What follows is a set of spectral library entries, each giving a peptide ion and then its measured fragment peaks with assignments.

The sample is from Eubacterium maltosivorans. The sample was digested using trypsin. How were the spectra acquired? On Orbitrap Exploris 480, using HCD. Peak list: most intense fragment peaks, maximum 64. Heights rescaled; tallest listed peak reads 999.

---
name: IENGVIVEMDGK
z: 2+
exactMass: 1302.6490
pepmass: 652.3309
moz: [791.3943, 1061.5270, 215.1389, 678.3118, 243.1356, 579.2419, 947.4799, 271.1399, 450.1985, 890.4674, 1044.4788, 485.2691, 137.1659, 496.2382, 204.1348, 1155.5586, 319.1615, 414.1912, 468.2452, 928.8644, 858.4182, 172.0716, 315.6671]
rel_int: [999, 813, 590, 579, 438, 310, 267, 223, 218, 151, 149, 136, 128, 127, 123, 117, 111, 103, 99, 93, 90, 89, 86]
ann: ["y7", "y10", "a2", "y6", "b2", "y5", "y9", "NGV internal", "y4", "y8", null, null, null, "b5-NH3", "y2", null, "y3", "b4", null, null, null, "NG internal", null]
Certainty: secure

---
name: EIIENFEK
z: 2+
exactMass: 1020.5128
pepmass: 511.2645
moz: [666.3086, 779.3939, 215.1395, 197.1289, 537.2654, 243.1343, 648.2941, 423.2251, 391.1609, 147.1126, 357.1758, 276.1543, 258.1425, 156.6739, 1028.2709, 215.6044, 660.5079]
rel_int: [999, 871, 687, 468, 424, 271, 268, 250, 159, 158, 149, 132, 126, 122, 113, 107, 99]
ann: ["y5", "y6", "a2", null, "y4", "b2", "y5-H2O", "y3", "ENF internal", "y1", "IEN internal", "y2", "y2-H2O", null, null, null, null]
Certainty: secure